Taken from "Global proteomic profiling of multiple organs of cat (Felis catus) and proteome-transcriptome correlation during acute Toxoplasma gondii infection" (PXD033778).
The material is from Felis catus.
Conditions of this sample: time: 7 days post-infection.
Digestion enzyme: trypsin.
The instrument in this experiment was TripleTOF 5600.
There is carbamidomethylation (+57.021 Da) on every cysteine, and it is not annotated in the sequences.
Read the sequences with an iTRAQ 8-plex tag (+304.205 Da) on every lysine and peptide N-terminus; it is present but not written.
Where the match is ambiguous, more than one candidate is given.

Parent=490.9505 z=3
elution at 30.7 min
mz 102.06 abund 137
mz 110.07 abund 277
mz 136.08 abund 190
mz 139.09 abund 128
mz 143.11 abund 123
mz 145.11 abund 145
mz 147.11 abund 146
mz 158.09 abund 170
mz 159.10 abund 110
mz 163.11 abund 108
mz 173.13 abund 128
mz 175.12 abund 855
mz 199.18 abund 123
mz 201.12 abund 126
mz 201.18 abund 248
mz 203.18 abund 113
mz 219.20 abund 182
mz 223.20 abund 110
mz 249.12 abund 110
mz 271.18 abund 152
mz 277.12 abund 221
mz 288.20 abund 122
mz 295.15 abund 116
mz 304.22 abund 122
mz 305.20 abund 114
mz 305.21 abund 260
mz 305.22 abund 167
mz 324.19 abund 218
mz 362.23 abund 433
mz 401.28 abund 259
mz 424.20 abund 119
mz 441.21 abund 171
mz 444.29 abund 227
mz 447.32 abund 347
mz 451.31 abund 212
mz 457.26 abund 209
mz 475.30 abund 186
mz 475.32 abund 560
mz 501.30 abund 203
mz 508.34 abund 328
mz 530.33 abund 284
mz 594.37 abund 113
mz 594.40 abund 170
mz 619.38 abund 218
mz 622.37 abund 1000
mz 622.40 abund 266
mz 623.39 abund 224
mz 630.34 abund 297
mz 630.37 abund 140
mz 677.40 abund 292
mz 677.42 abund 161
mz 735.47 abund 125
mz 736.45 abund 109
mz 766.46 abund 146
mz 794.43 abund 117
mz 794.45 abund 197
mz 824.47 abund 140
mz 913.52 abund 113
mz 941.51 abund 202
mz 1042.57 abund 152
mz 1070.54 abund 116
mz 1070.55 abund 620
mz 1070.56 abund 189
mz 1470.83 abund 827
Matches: {"RGEFFELIR": "near certain, 99%"}
Modifications: only the fixed ones; Molecular formula: C61[13C]7H107N18[15N]O17; Calculated monoisotopic mass: 1469.8298 Da; Cleavages seen: 6 of 8; From protein: Phosphodiesterase (PDE5A, A0ABI7XKT9); Residues: 722-730; Protein's organism: Felis catus; Residues whose order the peaks leave open: R1-E3
Fragment annotation: 102.06: imm(E) | 158.09: y1-NH3 | 175.12: y1 | 271.18: y2-NH3 | 288.20: y2 | 305.21: cleaved tag | 324.19: b3^2+ | 401.28: y3 | 501.30: b2-NH3 | 530.33: y4 | 619.38: a3 | 630.34: b3-NH3 | 677.40: y5 | 766.46: a4 | 794.45: b4 | 824.47: y6 | 913.52: a5 | 941.51: b5 | 1042.57: a6 | 1070.56: b6 | 1470.83: precursor